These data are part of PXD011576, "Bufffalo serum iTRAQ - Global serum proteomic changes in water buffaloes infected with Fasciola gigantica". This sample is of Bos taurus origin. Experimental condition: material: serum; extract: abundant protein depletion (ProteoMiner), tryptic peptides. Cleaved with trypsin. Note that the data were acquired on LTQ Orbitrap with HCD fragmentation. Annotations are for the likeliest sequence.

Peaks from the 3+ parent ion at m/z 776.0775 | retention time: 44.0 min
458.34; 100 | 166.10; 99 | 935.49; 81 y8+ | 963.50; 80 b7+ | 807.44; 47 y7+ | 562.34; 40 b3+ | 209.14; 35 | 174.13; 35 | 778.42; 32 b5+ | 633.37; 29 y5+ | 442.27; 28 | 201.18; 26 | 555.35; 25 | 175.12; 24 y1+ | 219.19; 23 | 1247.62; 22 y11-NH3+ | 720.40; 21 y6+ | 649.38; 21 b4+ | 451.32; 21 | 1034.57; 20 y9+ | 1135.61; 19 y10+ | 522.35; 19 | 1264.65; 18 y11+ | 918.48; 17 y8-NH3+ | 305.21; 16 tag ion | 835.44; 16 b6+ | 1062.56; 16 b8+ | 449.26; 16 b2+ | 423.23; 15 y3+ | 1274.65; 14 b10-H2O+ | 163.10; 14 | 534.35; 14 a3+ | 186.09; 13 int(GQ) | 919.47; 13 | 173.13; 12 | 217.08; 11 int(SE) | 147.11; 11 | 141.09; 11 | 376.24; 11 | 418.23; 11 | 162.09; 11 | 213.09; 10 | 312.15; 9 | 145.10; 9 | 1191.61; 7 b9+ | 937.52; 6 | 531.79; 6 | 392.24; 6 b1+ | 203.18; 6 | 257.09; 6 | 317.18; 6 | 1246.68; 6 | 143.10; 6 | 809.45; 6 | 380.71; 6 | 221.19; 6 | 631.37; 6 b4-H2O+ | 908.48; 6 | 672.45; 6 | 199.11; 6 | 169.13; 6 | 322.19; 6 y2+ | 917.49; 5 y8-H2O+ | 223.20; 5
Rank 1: [iTRAQ8plex]-SGISEGQVETVQSSPITFR (99%)
Modified residues: an iTRAQ 8-plex tag on the N-terminus | Precursor error: -0.5 ppm | Explained intensity: 50% | Bond coverage: 17 of 18 | Precursor neutral mass: 2325.211 Da | Residues the ladder does not order: P15-I16